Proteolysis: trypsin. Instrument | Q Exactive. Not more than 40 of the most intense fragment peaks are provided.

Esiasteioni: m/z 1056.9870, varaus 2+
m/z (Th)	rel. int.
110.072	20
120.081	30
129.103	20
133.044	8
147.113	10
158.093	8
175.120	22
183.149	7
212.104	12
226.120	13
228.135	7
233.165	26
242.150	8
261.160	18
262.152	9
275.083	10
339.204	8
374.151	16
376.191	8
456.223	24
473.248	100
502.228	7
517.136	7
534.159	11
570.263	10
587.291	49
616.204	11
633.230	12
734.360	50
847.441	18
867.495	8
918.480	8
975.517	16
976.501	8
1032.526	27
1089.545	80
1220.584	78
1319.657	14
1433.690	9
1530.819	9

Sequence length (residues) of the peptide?
Residue count: 20.

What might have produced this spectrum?
IFSGDC(+57.02)NVMGGGAIFNPNSR (confidence 0.99)

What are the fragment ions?
120.081 imm F | 133.044 imm C(cam) | 158.093 y1-NH3 | 175.120 y1 | 212.104 int. NP | 233.165 a2 | 242.150 int. GAI | 261.160 b2 | 262.152 y2 | 275.083 int. C(+57.02)N | 374.151 int. C(+57.02)NV | 376.191 y3 | 456.223 y4-NH3 | 473.248 y4 | 502.228 b5-H2O | 570.263 y5-NH3 | 587.291 y5 | 734.360 y6 | 847.441 y7 | 918.480 y8 | 1032.526 y10 | 1089.545 y11 | 1220.584 y12 | 1319.657 y13 | 1433.690 y14

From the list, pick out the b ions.
b2.

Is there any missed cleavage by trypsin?
Missed sites: 0.